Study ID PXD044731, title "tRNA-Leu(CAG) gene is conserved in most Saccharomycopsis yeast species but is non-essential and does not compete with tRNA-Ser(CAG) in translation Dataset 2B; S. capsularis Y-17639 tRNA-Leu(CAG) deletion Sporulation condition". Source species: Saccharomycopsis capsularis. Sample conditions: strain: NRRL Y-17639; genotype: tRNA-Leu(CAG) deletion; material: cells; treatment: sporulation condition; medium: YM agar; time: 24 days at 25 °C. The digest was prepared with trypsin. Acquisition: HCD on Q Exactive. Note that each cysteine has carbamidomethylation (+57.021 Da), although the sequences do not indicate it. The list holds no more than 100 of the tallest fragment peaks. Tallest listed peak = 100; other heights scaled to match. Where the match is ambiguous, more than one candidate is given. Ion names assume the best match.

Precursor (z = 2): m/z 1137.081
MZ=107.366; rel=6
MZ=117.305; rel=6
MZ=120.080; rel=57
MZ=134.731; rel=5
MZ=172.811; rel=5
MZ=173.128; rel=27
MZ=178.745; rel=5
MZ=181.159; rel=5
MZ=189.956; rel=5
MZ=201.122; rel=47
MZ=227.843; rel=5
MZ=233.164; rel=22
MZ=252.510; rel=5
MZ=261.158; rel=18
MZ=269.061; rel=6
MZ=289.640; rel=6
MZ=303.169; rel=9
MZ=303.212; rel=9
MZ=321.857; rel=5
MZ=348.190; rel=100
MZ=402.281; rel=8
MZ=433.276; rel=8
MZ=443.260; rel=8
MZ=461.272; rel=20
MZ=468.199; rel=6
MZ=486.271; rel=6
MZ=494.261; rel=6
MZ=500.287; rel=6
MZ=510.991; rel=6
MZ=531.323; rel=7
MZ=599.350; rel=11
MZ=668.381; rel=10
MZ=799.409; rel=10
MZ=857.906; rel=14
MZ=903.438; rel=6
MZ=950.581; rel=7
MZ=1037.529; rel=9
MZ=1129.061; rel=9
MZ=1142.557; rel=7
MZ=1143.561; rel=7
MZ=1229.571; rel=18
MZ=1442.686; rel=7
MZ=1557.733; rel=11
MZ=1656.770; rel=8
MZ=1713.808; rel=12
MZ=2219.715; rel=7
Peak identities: 303.212 [y2] | 402.281 [y3] | 531.323 [y4] | 668.381 [y5] | 799.409 [y6] | 1142.557 [y9] | 1557.733 [y13] | 1713.808 [y15] | 201.122 [b2] | 348.190 [b3] | 461.272 [b4] | 1037.529 [y8-H2O] | 443.260 [b4-H2O] | 599.350 [b6-H2O] | 173.128 [a2] | 433.276 [a4] | 233.164 [internal IF-CO] | 261.158 [internal IF] | 120.080 [imm F] | 1143.561 [y9 13C]
Likeliest peptide: SIFIVGVDNVSSQQMHEVRK - high
Modifications: none
Molecular formula: C98H161N29O31S
Theoretical neutral mass: 2272.1634 Da
Share of listed intensity explained: 70%
Bond coverage: 11 of 19